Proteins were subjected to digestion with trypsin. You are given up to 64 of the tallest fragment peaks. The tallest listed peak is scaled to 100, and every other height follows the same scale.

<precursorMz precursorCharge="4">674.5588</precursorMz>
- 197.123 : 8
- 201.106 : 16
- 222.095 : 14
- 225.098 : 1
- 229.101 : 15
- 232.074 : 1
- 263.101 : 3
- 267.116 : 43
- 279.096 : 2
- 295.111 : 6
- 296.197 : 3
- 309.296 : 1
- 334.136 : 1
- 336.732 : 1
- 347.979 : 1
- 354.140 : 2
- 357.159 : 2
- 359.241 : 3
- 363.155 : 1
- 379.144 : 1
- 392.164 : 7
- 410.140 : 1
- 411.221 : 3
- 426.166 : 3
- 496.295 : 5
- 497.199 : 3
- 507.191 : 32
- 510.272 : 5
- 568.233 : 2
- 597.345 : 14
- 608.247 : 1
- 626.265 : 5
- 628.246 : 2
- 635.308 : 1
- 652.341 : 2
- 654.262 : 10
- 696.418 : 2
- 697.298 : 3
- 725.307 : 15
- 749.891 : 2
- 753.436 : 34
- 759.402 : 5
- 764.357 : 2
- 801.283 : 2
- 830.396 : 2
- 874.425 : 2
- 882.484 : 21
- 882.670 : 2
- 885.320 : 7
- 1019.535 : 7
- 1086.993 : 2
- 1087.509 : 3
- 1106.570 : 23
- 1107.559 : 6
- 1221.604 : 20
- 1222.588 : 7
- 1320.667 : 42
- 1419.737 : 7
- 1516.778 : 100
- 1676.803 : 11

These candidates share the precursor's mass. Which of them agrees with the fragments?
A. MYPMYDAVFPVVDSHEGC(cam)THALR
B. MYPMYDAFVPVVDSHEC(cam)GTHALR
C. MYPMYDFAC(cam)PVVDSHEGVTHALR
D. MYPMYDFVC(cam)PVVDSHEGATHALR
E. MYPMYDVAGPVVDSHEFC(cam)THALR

C
Ion matches (b and y): 7 for A, 8 for B, 19 for C, 8 for D and 7 for E.

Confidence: confident
Interpreted peaks:
- 1516.778: y14
- 267.116: a2
- 1320.667: y12
- 753.436: y7
- 507.191: PMYD internal
- 1106.570: y10
- 882.484: y8
- 1221.604: y11
- 201.106: PM-CO internal
- 229.101: PM internal
- 597.345: y5
- 1676.803: y15
- 654.262: PMYDF internal
- 392.164: b3
- 1019.535: y9
- 1419.737: y13
- 295.111: b2
- 496.295: y4
- 510.272: y9++
- 411.221: PVVD internal
- 359.241: y3
- 426.166: YDF internal
- 263.101: DF internal
- 296.197: PVV internal
- 874.425: y16++
- 749.891: y14-H2O++
- 830.396: y15-NH3++
- 357.159: C(cam)PV internal
- 354.140: SHE internal
- 1086.993: y19++
- 801.283: b6
- 279.096: YD internal
- 696.418: y6
- 379.144: FAC(cam) internal
- 232.074: AC(cam) internal
- 225.098: SH internal
- 410.140: MYD internal